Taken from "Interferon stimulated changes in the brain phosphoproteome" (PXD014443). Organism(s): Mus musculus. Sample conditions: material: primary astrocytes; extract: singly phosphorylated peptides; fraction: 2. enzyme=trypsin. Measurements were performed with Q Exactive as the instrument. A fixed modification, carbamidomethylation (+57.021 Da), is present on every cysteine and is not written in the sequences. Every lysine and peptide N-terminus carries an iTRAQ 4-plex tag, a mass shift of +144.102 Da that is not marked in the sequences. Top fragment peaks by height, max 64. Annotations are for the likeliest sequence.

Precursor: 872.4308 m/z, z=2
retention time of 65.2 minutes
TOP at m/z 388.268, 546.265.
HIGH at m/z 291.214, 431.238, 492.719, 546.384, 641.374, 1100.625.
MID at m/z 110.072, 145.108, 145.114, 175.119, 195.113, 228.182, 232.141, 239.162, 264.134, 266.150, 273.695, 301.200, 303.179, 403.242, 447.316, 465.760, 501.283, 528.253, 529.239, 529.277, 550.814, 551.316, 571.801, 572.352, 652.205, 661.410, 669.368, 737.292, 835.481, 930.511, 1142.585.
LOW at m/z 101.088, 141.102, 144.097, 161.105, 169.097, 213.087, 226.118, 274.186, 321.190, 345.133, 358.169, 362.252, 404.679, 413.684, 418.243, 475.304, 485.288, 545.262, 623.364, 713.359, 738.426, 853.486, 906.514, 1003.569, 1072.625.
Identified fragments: 291.214 -> y1 +K, 388.268 -> y2 +P, 475.304 -> y3 +S, 572.352 -> y4 +P, 232.141 -> b1 +S, 303.179 -> b2 +A, 431.238 -> b3 +Q, 546.265 -> b4 +D, 274.186 -> y1-NH3, 641.374 -> y5-H3PO4, 738.426 -> y6-H3PO4, 835.481 -> y7-H3PO4, 418.243 -> y7-H3PO4 2+, 906.514 -> y8-H3PO4, 1003.569 -> y9-H3PO4, 1100.625 -> y10-H3PO4, 550.814 -> y10-H3PO4 2+, 528.253 -> b4-H2O, 529.239 -> b4-NH3, 403.242 -> a3, 141.102 -> int PA-CO, 169.097 -> int PA, 195.113 -> int PP, 213.087 -> int DP, 266.150 -> int PPA, 145.108 -> cleaved tag, 551.316 -> y10-H3PO4 2+ 13C
Candidate: SAQDPPAPPS[+79.9663]PSPK
Confidence: very high, 99%
Mods: phosphorylation on S10
Calculated mass: 1742.8484 Da
Precursor mass error: -0.8 ppm
Explained intensity: 66%
Cleavages seen: 8 of 13
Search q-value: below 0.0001